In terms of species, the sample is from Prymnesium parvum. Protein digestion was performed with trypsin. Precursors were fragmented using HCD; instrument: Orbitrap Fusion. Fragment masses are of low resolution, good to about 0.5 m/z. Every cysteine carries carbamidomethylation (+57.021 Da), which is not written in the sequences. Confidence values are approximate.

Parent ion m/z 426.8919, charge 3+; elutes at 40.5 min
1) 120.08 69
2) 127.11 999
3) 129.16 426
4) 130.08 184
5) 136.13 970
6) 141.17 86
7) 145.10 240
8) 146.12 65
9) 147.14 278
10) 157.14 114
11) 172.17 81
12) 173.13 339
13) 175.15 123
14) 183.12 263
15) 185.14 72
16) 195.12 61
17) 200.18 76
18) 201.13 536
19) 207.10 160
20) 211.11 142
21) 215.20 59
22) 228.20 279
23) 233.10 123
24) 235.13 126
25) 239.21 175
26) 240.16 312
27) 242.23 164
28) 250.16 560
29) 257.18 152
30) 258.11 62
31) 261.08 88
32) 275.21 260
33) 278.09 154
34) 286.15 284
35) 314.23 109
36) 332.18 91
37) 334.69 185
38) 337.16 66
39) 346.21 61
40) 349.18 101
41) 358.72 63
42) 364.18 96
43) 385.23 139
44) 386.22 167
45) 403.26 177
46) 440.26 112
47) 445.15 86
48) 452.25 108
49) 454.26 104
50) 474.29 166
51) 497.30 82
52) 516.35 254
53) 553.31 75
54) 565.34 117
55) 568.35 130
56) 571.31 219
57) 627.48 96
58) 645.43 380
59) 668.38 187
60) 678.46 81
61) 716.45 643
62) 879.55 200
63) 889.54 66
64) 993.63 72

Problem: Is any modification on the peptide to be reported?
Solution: The answer is no.

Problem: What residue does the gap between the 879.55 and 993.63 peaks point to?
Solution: A residue mass of 114.04, that of asparagine (N), matches the observed gap of 114.08.

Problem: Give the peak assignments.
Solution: 147.14 y1 | 275.21 y2 | 403.26 y3 | 516.35 y4 | 645.43 y5 | 716.45 y6 | 358.72 y6^2+ | 879.55 y7 | 440.26 y7^2+ | 993.63 y8 | 497.30 y8^2+ | 332.18 y8^3+ | 173.13 b2 | 286.15 b3 | 129.16 y1-18 | 257.18 y2-18 | 386.22 y3-17 | 314.23 y5-18^2+ | 145.10 a2 | 136.13 Y immonium

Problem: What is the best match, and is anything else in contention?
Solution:
1. GDLNYAEIQKK | 99%